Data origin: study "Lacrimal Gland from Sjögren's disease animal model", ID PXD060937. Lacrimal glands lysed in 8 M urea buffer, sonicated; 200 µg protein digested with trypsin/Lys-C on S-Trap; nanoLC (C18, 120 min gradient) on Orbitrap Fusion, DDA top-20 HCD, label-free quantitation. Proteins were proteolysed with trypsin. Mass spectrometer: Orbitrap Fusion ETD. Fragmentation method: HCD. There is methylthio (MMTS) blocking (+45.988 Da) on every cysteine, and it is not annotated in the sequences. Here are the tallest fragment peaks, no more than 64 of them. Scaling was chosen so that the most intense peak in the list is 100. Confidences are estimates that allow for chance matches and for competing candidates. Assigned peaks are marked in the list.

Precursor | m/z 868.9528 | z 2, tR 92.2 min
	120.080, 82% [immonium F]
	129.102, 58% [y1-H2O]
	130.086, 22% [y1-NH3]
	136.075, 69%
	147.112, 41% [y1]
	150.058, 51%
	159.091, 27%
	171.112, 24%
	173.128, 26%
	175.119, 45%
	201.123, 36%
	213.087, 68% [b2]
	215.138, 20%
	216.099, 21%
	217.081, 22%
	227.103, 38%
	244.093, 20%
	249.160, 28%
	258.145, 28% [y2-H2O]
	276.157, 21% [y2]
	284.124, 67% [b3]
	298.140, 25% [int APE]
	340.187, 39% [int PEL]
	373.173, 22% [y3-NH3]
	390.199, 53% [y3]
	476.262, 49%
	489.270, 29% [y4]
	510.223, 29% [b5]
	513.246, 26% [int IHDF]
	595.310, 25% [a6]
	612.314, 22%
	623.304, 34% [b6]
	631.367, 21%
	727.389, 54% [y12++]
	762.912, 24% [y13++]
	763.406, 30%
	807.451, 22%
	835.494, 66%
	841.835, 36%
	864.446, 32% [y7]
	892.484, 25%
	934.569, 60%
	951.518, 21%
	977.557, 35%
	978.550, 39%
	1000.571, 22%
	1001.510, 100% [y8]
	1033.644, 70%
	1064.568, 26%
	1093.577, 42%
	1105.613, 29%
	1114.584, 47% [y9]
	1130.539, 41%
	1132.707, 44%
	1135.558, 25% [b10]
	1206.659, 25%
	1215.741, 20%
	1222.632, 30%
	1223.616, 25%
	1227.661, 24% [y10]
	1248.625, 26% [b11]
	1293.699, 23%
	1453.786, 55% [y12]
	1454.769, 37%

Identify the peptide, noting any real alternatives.
PDAPELIHDFLVNEK
Probability: 90%

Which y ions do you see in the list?
y1, y2, y3, y4, y7, y8, y9, y10, y12 and y13.